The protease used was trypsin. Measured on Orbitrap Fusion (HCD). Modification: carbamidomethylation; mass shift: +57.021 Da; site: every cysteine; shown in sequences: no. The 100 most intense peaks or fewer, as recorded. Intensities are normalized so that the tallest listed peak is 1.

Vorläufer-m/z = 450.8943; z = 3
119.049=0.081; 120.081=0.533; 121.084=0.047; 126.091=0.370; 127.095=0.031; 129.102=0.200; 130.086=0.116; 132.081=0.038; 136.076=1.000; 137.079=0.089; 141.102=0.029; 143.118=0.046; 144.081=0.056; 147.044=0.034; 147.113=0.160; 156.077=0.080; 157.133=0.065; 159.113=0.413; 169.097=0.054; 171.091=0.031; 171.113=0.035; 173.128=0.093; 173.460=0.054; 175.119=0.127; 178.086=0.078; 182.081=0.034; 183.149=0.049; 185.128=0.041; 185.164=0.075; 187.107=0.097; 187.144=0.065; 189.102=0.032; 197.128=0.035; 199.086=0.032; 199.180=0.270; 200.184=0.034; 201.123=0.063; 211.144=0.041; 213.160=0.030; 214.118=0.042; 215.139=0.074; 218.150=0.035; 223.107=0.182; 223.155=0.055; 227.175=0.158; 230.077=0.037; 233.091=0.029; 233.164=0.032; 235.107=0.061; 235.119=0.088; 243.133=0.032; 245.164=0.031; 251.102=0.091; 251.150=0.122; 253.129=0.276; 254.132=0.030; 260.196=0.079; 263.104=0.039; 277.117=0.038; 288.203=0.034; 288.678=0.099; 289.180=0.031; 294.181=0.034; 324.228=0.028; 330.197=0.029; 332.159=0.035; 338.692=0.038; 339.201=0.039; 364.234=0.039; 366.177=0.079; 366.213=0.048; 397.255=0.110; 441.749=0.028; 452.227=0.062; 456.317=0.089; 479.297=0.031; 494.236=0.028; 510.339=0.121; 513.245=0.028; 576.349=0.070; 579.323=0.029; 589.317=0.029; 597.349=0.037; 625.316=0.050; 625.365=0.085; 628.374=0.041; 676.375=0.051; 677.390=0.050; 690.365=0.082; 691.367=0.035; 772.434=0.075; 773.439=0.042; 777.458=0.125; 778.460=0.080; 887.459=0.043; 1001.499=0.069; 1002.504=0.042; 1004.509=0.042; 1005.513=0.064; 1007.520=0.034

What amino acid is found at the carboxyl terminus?
K, that is, lysine.

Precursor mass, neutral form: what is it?
With 1.00728 as the proton mass, (m/z − 1.00728) × 3 = 1349.661 Da.

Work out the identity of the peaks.
ion	m/z
y1 +K	147.113
y2 +I	260.196
y3 +H	397.255
y4 +L	510.339
y5 +D	625.365
y6 +F	772.434
y7 +D	887.459
y8 +N	1001.499
b2 +YS	251.102
y1-H2O	129.102
y1-NH3	130.086
b2-H2O	233.091
b3-H2O	332.159
a2	223.107
internal LHI	364.234
internal DLH	366.177
internal FDLH	513.245
F immonium	120.081
Y immonium	136.076
F immonium M+1	121.084
Y immonium M+1	137.079
y6 M+1	773.439
y8 M+1	1002.504

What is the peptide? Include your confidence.
YSVNDFDLHIK (99%)

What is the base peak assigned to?
m/z 136.076 is Y immonium: the immonium ion of tyrosine.

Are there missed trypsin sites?
Missed cleavages: none.